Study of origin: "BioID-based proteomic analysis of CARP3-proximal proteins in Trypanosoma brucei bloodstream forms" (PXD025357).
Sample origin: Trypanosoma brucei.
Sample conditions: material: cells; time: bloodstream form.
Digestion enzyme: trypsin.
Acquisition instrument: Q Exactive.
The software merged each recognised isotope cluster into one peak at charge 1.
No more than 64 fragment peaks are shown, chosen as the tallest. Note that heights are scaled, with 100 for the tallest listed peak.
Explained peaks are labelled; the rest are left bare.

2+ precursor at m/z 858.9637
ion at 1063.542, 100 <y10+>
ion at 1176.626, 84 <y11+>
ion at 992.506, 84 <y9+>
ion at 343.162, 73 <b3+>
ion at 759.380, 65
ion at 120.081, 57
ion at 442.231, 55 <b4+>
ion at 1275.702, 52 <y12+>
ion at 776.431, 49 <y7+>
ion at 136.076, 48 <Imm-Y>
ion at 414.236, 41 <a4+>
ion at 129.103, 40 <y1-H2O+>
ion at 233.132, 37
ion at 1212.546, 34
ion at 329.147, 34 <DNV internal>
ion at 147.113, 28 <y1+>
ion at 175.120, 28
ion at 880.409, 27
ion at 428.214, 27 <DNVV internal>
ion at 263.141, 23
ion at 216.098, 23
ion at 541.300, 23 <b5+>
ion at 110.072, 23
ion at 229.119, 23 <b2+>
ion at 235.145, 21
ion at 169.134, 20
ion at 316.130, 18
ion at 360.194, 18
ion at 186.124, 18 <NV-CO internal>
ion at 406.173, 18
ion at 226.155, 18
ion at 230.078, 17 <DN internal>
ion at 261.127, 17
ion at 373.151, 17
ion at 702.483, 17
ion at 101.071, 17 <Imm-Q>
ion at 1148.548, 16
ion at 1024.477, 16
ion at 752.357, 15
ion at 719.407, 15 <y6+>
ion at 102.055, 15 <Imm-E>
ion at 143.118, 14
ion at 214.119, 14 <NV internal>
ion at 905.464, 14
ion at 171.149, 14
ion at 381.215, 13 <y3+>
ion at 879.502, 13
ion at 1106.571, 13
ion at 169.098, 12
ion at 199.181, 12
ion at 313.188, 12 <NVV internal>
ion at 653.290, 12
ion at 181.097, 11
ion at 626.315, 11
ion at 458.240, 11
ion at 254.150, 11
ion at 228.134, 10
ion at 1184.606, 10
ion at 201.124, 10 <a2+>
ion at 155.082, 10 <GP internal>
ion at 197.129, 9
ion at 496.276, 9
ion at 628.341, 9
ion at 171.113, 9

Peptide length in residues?
Length: 16 residues.

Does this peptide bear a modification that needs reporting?
The answer is no.

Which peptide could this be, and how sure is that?
IDNVVLASEGPLQAYK (99%)

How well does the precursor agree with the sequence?
Theoretical m/z 858.9620; mass error +2.0 ppm.